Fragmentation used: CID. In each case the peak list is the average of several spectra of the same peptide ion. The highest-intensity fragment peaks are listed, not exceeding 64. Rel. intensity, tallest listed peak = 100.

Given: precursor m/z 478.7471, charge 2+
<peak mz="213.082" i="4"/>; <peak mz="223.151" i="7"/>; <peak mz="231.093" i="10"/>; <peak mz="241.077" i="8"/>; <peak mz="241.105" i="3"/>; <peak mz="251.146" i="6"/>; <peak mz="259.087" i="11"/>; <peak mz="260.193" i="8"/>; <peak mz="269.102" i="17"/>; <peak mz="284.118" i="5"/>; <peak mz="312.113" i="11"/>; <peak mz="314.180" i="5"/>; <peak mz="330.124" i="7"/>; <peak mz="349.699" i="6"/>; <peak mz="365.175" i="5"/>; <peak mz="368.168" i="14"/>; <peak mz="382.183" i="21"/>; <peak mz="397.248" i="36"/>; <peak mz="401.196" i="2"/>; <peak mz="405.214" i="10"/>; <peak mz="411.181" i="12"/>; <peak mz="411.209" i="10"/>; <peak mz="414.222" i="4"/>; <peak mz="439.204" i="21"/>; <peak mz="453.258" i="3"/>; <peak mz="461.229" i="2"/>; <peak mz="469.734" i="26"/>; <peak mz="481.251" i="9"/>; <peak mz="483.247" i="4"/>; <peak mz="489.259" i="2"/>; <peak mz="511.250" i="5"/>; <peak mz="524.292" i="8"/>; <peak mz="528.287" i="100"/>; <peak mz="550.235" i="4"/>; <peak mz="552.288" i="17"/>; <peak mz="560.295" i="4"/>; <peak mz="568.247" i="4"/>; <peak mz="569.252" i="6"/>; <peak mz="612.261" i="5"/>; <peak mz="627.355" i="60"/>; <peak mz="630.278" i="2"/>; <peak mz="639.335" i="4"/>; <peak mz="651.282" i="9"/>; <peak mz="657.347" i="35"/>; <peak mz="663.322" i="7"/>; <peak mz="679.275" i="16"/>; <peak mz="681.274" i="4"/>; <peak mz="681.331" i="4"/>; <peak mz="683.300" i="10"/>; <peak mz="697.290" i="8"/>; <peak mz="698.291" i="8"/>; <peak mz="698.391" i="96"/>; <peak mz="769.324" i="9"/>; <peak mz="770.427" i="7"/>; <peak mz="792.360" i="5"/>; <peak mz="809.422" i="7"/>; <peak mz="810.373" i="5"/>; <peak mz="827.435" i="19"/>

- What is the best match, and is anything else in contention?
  {"EEAVMHIK": "almost certain, 99%"}

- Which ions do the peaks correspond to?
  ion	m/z
y4	528.287
y6	698.391
y5	627.355
y3	397.248
precursor-H2O²⁺	469.734
AVMH internal	439.204
MHI internal	382.183
y7	827.435
MH internal	269.102
b6-H2O	679.275
VMH internal	368.168
b4-H2O	411.181
b2	259.087
b3-H2O	312.113
y7-H2O²⁺	405.214
a2	231.093
VMHI internal	481.251
b6	697.290
y2	260.193
b2-H2O	241.077
b3	330.124
HI-CO internal	223.151
y7-H2O	809.422
y6²⁺	349.699
HI internal	251.146
y5²⁺	314.180
b7-H2O	792.360
b7	810.373
y7²⁺	414.222
MH-CO internal	241.105

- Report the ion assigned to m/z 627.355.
  m/z 627.355 = y5; the last 5 residues (VMHIK), charge 1+.

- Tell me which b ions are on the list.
  b2, b3, b6 and b7.

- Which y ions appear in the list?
  y2, y3, y4, y5, y6 and y7.